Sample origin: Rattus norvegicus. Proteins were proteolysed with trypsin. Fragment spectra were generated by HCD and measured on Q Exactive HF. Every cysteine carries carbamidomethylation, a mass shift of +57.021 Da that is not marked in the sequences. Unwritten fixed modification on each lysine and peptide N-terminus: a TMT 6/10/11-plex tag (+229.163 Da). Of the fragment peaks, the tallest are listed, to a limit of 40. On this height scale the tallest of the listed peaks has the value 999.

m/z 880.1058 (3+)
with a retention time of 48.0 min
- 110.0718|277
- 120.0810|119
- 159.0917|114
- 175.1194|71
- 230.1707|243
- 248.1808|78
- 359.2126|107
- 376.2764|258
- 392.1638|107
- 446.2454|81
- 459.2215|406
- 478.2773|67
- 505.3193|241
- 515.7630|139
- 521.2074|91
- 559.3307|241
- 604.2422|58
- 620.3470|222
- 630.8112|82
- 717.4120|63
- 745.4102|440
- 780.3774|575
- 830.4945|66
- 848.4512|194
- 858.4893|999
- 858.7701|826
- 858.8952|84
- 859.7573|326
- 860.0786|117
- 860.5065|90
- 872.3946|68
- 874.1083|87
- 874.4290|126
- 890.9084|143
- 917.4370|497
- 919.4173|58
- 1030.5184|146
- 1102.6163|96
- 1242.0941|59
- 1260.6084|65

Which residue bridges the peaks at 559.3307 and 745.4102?
The interval measures 186.0795 and matches tryptophan (W), residue mass 186.0793.

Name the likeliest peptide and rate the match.
ESIWLPFM(+15.99)ETELHCDEK (prob. 0.99)

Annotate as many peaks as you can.
- 110.0718: imm. H
- 120.0810: imm. F
- 159.0917: imm. W
- 230.1707: intact tag
- 359.2126: b1
- 376.2764: y1
- 392.1638: int(PFM(+15.99))
- 446.2454: b2
- 459.2215: y5^2
- 505.3193: y2
- 515.7630: y6^2
- 521.2074: int(PFM(+15.99)E)
- 559.3307: b3
- 620.3470: y3
- 630.8112: y8^2
- 717.4120: a4
- 745.4102: b4
- 780.3774: y4
- 830.4945: a5
- 858.4893: b5
- 858.7701: prec-CH4SO^3
- 874.1083: prec-H2O^3
- 874.4290: prec-NH3^3
- 890.9084: y12^2
- 917.4370: y5
- 1030.5184: y6
- 1102.6163: b7
- 1260.6084: y8

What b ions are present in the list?
b1, b2, b3, b4, b5 and b7.